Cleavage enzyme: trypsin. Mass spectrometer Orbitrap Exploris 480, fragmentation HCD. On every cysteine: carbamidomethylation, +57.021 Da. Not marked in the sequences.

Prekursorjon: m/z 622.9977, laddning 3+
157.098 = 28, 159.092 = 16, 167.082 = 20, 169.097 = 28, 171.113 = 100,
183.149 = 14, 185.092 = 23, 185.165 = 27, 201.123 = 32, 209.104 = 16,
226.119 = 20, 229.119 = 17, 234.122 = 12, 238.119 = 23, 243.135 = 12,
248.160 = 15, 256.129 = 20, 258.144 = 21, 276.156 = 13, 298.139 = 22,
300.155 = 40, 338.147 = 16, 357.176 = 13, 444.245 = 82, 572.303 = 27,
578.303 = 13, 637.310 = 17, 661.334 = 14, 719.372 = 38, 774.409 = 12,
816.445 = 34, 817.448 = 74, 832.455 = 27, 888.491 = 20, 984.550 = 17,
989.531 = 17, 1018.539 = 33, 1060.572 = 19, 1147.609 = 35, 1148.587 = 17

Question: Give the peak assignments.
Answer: 276.156 [y2], 444.245 [y4], 258.144 [y5++], 572.303 [y6], 719.372 [y7], 832.455 [y8], 1018.539 [y9], 578.303 [y10++], 171.113 [b2], 300.155 [b3], 169.097 [internal AP], 201.123 [internal EV-CO], 209.104 [internal AH], 226.119 [internal GAP], 229.119 [internal EV], 243.135 [internal LE], 298.139 [internal PAE], 338.147 [internal EAH], 159.092 [imm W]

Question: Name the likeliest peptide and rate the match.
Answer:
1) GLEVIEAHWLFGAPAEK, 99%

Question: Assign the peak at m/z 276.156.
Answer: m/z 276.156, ion y2, the last 2 residues (EK), charge 1+.